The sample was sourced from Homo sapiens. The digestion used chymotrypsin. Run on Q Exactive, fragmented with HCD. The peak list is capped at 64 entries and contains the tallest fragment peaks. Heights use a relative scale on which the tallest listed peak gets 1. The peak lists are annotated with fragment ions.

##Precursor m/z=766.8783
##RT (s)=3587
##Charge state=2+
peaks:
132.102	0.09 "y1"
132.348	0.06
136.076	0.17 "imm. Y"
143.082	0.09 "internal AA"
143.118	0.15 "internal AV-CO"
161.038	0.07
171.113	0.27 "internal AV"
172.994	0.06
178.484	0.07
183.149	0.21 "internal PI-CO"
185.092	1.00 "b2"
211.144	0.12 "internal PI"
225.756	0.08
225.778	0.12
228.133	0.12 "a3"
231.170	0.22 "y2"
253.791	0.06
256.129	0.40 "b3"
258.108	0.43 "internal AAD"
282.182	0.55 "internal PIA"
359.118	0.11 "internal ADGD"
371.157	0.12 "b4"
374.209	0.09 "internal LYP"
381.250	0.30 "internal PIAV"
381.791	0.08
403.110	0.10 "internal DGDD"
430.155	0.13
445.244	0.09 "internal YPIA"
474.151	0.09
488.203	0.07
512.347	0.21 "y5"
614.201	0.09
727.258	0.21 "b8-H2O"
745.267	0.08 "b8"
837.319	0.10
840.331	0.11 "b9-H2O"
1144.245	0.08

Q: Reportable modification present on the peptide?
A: Yes; acetylation on the N-terminus.

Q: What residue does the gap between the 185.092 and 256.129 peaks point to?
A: Measured gap 71.037 versus residue mass 71.037: a match to alanine (A).

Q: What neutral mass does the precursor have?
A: 1531.742 Da. Working: subtract the proton mass 1.00728 from the m/z, then multiply by 2.

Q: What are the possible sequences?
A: (+42.01)-AAADGDDSLYPIAVL, probability 99%

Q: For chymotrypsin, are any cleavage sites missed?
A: After L9; 1 in total.